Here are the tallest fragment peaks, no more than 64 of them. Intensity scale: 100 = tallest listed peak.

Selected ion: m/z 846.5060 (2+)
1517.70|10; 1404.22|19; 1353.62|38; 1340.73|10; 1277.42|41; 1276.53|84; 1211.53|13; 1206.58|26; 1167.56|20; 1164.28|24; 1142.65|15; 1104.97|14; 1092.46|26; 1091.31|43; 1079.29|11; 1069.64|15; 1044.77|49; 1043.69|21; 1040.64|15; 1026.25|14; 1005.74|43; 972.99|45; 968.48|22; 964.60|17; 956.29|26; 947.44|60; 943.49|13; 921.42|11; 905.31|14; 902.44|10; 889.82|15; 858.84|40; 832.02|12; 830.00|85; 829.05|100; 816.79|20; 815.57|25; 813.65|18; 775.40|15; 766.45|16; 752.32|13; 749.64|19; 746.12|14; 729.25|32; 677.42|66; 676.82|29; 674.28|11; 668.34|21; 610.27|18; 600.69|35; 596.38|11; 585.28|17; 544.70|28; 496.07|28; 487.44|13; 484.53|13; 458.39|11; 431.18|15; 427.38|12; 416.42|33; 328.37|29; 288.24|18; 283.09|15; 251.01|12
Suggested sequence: [+26.0157]-ITVPLVSEVQIAQLR (confidence 0.85); something unlisted (confidence 0.15)
Modifications: an acetaldehyde adduct on the N-terminus | Backbone bonds with an ion: 7 of 14 | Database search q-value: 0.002 | From protein: Extended synaptotagmin-2 (ESYT2, A0FGR8) | Position in protein: 365-379 | Neutral mass: 1690.997 Da
Fragment annotation:
y2 288.24
y8 956.29
y10 1142.65
y12++ 676.82
b9 964.60
b12 1276.53
b14 1517.70
b12 isotope 1277.42

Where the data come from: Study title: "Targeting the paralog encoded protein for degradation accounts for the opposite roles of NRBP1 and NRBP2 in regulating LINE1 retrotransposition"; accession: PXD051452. Sample: Homo sapiens. Experimental condition: strain: MCF-7; material: cells; extract: immunoprecipitate, in-gel trypsin digest. Proteins were subjected to digestion with trypsin. Expect fragment mass errors of up to 0.5 m/z.